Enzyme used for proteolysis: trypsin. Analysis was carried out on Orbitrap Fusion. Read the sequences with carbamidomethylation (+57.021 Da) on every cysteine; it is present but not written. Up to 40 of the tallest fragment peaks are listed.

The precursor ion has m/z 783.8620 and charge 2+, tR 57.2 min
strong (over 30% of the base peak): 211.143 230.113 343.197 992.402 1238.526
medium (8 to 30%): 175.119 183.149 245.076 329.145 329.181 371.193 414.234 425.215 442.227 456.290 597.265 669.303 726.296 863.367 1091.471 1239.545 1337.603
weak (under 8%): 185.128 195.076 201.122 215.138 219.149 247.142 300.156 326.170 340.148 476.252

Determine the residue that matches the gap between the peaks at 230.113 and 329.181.
With a residue mass of 99.068, valine (V) matches the gap of 99.068.

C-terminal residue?
R (arginine).

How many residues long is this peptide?
The peptide is 13 residues long.

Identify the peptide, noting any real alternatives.
TQVFVEHEGDSYR - 99%

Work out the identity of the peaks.
175.119 (y1); 219.149 (int(VF-CO)); 230.113 (b2); 247.142 (int(VF)); 329.181 (b3); 425.215 (y3); 476.252 (b4); 597.265 (y5); 669.303 (y11^2+); 726.296 (y6); 863.367 (y7); 992.402 (y8); 1091.471 (y9); 1238.526 (y10); 1337.603 (y11)

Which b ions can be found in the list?
b2, b3 and b4.